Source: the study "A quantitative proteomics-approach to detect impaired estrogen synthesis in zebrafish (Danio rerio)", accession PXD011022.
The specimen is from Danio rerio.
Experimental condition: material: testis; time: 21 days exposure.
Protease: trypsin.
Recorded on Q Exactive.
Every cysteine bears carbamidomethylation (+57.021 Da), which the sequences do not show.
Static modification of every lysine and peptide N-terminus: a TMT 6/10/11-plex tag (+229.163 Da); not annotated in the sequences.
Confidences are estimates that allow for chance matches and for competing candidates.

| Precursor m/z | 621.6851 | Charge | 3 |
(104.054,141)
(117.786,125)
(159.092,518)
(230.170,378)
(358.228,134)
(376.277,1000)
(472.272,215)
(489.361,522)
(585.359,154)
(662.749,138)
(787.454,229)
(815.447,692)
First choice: QNLTEWMEILK, 0.99
Modifications: only the fixed ones; Formula: C79[13C]8H141N17[15N]2O23S; Protein match: Importin-7 (ipo7, Q6NYN3); Residues the ladder does not order: T4-E5, W6-I9
Peak annotations: [(104.054, "M immonium"), (159.092, "W immonium"), (230.170, "intact tag"), (358.228, "b1"), (376.277, "y1"), (472.272, "b2"), (489.361, "y2"), (585.359, "b3"), (787.454, "a5"), (815.447, "b5")]